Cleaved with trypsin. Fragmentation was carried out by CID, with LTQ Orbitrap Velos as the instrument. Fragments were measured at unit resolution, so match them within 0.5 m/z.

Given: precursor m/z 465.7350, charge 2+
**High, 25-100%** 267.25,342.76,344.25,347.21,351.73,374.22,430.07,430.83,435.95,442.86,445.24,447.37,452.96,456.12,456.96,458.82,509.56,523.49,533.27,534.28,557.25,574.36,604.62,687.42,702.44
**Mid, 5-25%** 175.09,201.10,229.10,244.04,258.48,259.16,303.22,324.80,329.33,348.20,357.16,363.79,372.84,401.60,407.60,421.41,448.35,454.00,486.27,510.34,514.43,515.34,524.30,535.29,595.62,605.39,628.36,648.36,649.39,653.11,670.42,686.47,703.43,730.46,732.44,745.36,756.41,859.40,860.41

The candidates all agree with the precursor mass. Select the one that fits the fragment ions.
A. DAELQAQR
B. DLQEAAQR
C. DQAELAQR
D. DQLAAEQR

Answer: B (DLQEAAQR).

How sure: 0.99
Matched peaks:
y1: 175.09
y2: 303.22
y3: 374.22
y4: 445.24
y5: 574.36
y6: 702.44
y6²⁺: 351.73
b2: 229.10
b3: 357.16
b4: 486.27
b5: 557.25
b6: 628.36
b7: 756.41
a2: 201.10
p-H2O²⁺: 456.96
y6 M+1: 703.43